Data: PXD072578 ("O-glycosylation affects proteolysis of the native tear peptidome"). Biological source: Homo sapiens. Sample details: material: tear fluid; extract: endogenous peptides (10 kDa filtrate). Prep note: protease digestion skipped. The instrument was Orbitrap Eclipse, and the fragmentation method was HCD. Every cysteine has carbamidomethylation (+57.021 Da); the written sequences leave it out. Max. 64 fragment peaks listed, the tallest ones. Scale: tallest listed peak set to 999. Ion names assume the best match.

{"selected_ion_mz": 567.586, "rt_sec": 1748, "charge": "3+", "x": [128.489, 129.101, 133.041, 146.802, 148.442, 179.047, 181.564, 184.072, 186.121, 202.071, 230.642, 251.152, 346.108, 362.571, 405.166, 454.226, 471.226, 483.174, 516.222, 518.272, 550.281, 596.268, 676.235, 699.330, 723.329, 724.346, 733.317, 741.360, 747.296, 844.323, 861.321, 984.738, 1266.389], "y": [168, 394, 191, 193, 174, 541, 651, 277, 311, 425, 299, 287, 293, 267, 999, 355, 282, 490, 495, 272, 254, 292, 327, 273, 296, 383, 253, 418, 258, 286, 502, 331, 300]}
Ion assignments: {"133.04": "immonium C(cam)", "179.05": "y1+", "483.17": "internal NACH", "516.22": "y4+", "596.27": "b6-NH3+", "699.33": "y13-NH3++", "723.33": "b8-H2O+", "741.36": "b8+", "747.30": "y6+", "844.32": "y7-NH3+", "861.32": "y7+"}
Possible peptides:
1) NDGKTPGAVNACHLSC (confidence 90%)
Mods: only the fixed ones | Elemental formula: C67H109N23O25S2 | Matched intensity: 35% | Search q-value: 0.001 | From protein: Lysozyme C (LYZ, P61626) | Position in protein: 84-99 | Taxon: Homo sapiens | Observed mass: 1699.736 Da | Order not fixed by the main ion series: N1-A8, A11-C12, H13-S15